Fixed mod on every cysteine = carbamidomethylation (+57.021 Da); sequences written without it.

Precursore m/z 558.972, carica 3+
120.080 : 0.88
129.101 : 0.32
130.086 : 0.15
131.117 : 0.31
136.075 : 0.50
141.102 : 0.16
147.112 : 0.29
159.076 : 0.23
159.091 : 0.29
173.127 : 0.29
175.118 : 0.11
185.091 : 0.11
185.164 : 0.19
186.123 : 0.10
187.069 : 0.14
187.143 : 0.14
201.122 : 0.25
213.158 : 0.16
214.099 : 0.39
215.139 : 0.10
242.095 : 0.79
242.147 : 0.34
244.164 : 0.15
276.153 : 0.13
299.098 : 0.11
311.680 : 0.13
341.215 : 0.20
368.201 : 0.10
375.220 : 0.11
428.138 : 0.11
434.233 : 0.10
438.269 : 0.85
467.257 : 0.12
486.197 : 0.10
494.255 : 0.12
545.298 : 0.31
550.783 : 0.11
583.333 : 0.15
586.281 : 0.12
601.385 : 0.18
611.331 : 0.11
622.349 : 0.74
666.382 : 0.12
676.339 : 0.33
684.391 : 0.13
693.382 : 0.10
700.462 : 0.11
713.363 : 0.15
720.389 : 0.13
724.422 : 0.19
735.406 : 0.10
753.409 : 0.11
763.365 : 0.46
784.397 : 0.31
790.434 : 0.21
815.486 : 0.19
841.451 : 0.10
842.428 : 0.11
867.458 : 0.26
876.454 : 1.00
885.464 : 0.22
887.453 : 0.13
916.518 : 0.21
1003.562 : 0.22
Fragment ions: y1 +K = 147.112, y2 +P = 244.164, y3 +P = 341.215, y4 +P = 438.269, y6 +PS = 622.349, y6++ = 311.680, y7 +A = 693.382, y8 +P = 790.434, b6 = 583.333, b7 +T = 684.391, b9 +SN = 885.464, y1-H2O = 129.101, y1-NH3 = 130.086, y9-NH3 = 887.453, b7-H2O = 666.382, b8-H2O = 753.409, b9-H2O = 867.458
Top hit: TPLSALTSNPAPSPPPK (confident)
Elemental formula: C75H123N19O24
Explained intensity: 28%
Bonds covered: 9 of 16
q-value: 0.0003
Neutral mass: 1673.894 Da
Order not shown by the fragments: T1-L6, S8-N9, P12-S13

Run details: Biological source: Caenorhabditis elegans. Sample details: material: embryos; treatment: heat stress (26 °C); extract: GFP-Trap immunoprecipitation. The digest was prepared with trypsin. MS2 spectra: HCD, acquired on Orbitrap Exploris 480.